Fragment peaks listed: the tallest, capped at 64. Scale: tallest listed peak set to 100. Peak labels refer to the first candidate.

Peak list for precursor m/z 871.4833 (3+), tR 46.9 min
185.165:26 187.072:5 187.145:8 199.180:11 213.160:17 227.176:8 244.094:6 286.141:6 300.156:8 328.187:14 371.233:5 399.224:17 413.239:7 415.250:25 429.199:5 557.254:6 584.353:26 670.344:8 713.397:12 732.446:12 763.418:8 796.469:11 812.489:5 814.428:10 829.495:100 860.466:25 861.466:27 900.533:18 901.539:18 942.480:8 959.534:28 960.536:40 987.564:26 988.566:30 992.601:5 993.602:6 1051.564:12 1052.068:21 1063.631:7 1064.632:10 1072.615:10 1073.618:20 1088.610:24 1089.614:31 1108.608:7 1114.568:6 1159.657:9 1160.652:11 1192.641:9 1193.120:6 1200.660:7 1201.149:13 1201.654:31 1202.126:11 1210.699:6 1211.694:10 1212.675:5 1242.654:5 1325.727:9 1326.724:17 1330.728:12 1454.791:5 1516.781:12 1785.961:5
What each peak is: no ion series assigned
Top hit: no reliable match

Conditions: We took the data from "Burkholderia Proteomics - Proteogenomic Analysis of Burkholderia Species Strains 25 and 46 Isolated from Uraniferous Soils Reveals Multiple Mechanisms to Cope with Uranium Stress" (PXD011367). Source organism: Burkholderia sp. H5.7(2011). Sample details: strain: SRS-46; genome: SAMN08567954; material: cells; treatment: untreated (no uranium); dose: 0 µM uranium; time: 1 day; medium: 4 M medium with 0.04% yeast extract. Digestion enzyme: trypsin. Recorded on Q Exactive.